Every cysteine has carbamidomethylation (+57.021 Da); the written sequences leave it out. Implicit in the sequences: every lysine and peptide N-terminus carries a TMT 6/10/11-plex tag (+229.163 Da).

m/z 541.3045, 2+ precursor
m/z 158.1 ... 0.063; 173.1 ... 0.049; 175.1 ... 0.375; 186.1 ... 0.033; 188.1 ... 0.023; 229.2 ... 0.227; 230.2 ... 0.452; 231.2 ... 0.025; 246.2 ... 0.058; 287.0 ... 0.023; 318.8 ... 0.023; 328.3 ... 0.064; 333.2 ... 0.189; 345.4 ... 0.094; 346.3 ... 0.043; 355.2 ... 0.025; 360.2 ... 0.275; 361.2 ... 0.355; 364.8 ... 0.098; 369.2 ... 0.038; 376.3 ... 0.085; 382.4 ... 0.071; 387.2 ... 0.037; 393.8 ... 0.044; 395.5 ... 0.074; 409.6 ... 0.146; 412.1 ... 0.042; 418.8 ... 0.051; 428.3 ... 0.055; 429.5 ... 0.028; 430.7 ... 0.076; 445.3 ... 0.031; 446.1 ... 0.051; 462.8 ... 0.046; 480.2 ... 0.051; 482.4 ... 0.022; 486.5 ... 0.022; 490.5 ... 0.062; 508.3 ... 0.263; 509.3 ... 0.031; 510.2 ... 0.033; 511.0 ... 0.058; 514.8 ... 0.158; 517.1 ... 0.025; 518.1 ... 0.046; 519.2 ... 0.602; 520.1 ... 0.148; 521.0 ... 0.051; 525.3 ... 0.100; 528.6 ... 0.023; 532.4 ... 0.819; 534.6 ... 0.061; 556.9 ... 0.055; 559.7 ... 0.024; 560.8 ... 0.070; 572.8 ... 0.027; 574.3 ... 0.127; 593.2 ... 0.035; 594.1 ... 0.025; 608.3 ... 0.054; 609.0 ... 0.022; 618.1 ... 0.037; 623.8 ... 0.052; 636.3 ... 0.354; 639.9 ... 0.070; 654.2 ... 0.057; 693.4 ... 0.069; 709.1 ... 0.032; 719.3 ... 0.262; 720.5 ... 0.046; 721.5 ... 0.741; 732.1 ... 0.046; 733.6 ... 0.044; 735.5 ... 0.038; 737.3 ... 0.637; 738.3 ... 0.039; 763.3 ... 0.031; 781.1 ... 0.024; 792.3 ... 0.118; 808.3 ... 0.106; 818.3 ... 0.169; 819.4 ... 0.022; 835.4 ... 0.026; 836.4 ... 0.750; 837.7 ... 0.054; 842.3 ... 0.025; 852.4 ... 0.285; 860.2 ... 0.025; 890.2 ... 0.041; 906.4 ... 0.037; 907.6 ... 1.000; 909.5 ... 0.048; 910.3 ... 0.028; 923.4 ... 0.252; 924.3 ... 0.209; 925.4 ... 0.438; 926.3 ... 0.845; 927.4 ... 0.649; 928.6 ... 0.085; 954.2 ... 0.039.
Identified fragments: 175.1 y1 +R, 246.2 y2 +A, 345.4 y3 +V, 574.3 y5 +QT, 721.5 y6 +F, 361.2 b1 +M, 508.3 b2 +F, 636.3 b3 +Q, 737.3 b4 +T, 836.4 b5 +V, 907.6 b6 +A, 158.1 y1-NH3, 229.2 y2-NH3, 428.3 y4-H2O, 719.3 b4-H2O, 818.3 b5-H2O, 333.2 a1, 480.2 a2, 608.3 a3, 532.4 p-H2O++, 509.3 b2 M+1, 738.3 b4 M+1
Sequence: MFQTVAR
Confidence in the match: secure
Modifications: only the fixed ones; Error: -0.8 ppm; Intensity explained: 47%; Bond coverage: 6 of 6; Species: Paratrimastix pyriformis; Measured neutral mass: 1080.594 Da; Order not fixed by the main ion series: none

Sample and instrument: Sample: Paratrimastix pyriformis. Conditions of this sample: material: cells; tmt channels: differential centrifugation subcellular fractions (LOPIT). The peptides result from digestion with trypsin. These are CID spectra acquired on Orbitrap Fusion. Low-resolution MS/MS; allow 0.5 m/z on fragment masses.